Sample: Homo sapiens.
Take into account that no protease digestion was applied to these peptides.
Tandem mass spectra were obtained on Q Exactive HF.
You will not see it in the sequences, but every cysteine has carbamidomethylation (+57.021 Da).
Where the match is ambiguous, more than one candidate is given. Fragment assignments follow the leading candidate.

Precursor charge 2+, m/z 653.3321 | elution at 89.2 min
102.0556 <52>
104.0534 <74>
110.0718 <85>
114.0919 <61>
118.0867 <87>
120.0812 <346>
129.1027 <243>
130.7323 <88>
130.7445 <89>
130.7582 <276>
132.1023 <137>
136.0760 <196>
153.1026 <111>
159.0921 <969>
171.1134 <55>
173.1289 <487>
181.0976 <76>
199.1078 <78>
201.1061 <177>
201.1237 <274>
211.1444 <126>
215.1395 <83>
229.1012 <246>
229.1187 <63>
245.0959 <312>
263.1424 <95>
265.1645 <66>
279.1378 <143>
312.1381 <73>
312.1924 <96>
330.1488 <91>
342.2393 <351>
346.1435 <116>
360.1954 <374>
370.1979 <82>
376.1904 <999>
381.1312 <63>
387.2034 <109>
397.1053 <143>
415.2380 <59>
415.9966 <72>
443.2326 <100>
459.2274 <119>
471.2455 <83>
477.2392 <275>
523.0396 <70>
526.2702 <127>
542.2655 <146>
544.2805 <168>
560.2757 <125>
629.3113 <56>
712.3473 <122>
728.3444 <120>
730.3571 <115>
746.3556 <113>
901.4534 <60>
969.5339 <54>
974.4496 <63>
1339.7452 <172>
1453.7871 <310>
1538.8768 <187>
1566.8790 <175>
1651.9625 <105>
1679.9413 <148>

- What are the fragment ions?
  immonium M (104.0534) | y1-H2O (114.0919) | y1 (132.1023) | immonium W (159.0921) | a2 (173.1289) | b2 (201.1237) | y2-CH4SO (215.1395) | y2 (279.1378) | int(PTM-H2O) (312.1381) | y3-CH4SO (312.1924) | int(PTM) (330.1488) | int(TPM(+15.99)) (346.1435) | y3 (376.1904) | b3 (387.2034) | int(PTMI) (443.2326) | y4-H2O (459.2274) | y4 (477.2392) | int(PTMIT) (544.2805) | y8-H2O (901.4534)

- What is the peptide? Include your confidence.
  1. TVWPTMITPM(+15.99)L [fairly confident, 95%]

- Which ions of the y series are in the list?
  y1, y2, y3 and y4.